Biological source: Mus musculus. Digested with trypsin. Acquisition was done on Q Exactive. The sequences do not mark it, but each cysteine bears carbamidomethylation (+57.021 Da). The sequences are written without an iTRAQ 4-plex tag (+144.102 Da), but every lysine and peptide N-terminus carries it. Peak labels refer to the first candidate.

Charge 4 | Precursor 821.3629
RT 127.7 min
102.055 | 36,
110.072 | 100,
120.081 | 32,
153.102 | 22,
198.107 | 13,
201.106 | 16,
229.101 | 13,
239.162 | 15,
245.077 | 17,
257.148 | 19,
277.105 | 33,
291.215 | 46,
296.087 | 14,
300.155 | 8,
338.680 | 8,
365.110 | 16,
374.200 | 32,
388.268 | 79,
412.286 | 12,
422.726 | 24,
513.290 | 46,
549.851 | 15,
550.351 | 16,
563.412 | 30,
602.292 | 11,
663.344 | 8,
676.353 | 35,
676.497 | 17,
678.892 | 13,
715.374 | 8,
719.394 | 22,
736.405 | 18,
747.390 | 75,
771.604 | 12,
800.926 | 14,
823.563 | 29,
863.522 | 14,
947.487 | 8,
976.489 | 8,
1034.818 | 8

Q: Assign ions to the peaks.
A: 102.055 is imm. E, 120.081 is imm. F, 201.106 is internal PM-28, 229.101 is internal PM, 245.077 is internal DE, 257.148 is b3^2+, 291.215 is y1, 338.680 is b4^2+, 374.200 is b5^2+, 412.286 is y4^2+, 422.726 is b6^2+, 513.290 is b3, 549.851 is y6^2+, 550.351 is y6^2+ isotope, 563.412 is y2, 676.353 is b4, 676.497 is y3, 678.892 is y8^2+, 719.394 is a5, 736.405 is y9^2+, 747.390 is b5, 800.926 is y10^2+, 823.563 is y4

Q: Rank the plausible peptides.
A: RPDYAPMES(+79.97)S(+79.97)DEEDEEFQFIKK, probability 99%

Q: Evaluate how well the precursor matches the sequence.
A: The theoretical m/z is 821.3633, which gives an error of -0.5 ppm.

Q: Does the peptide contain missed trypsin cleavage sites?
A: Missed sites: 1, after K21.

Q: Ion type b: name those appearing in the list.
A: b3, b4, b5 and b6.

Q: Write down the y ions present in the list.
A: y1, y2, y3, y4, y6, y8, y9 and y10.